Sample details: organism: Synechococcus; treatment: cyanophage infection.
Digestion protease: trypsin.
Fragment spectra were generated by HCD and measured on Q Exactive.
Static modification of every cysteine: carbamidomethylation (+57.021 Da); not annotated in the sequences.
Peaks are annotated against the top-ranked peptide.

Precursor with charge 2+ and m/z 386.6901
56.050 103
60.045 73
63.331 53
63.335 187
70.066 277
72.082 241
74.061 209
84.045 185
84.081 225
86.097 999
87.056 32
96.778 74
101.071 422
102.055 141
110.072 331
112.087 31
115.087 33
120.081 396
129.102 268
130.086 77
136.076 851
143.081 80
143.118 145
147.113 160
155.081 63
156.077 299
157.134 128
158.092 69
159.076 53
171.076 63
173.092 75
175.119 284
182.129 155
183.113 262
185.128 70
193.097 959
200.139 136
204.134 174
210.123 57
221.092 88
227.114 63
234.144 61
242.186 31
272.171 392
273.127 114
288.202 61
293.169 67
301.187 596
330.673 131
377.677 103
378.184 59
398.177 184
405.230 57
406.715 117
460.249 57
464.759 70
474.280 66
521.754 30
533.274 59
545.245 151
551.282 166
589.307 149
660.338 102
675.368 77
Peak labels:
156.077 y1
227.114 y2
398.177 y4
545.245 y5
273.127 y5^2+
210.123 b2-H2O
101.071 a1
200.139 a2
72.082 imm. V
84.045 imm. Q-NH3
87.056 imm. N
110.072 imm. H
120.081 imm. F
Match: QVFGNAH (uncertain)
Measured neutral mass: 771.366 Da